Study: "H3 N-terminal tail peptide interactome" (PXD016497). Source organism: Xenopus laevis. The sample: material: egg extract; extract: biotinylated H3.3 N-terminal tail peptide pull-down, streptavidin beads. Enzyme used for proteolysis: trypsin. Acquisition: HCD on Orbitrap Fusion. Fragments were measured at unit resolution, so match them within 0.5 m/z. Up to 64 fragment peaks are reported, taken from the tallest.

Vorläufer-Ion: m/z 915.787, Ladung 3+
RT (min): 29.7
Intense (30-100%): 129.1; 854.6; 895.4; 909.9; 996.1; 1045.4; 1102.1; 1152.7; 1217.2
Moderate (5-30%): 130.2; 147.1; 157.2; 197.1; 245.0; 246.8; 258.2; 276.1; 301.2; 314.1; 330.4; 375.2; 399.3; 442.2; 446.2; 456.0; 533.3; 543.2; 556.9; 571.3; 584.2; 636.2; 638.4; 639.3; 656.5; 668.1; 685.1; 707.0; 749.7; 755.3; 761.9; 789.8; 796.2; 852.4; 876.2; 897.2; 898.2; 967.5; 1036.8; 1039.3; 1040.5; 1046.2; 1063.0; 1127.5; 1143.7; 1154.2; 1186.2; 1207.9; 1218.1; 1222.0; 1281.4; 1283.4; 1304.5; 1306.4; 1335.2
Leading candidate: ALKETLVGGSSGFSKEN[Deamidated]GSTSSSSAVEK
Assignment confidence: probable
Runners-up: none
Monoisotopic mass: 2744.3352 Da
Share of listed intensity explained: 60%
Bonds covered: 15 of 27
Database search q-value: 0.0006
Neutral mass: 2744.339 Da
Residues whose order the peaks leave open: A1-L2, G8-F13, E16-N17, G18-S23
Labelled peaks:
m/z 129.1: y1-H2O
m/z 147.1: y1
m/z 157.2: b3++ or a2
m/z 276.1: y2
m/z 375.2: y3
m/z 442.2: b4
m/z 446.2: y4
m/z 533.3: y5
m/z 543.2: b5
m/z 638.4: b6-H2O
m/z 656.5: b6
m/z 668.1: b14++
m/z 749.7: y15++
m/z 755.3: b7
m/z 895.4: y9 or y18++
m/z 909.9: precursor-H2O+++
m/z 967.5: y20++ or b20-H2O++
m/z 996.1: y21++
m/z 1039.3: y11
m/z 1040.5: y11 iso1
m/z 1045.4: y22++
m/z 1102.1: y23++
m/z 1152.7: y24++
m/z 1186.2: b25++
m/z 1217.2: y25++
m/z 1281.4: y26++
m/z 1283.4: y13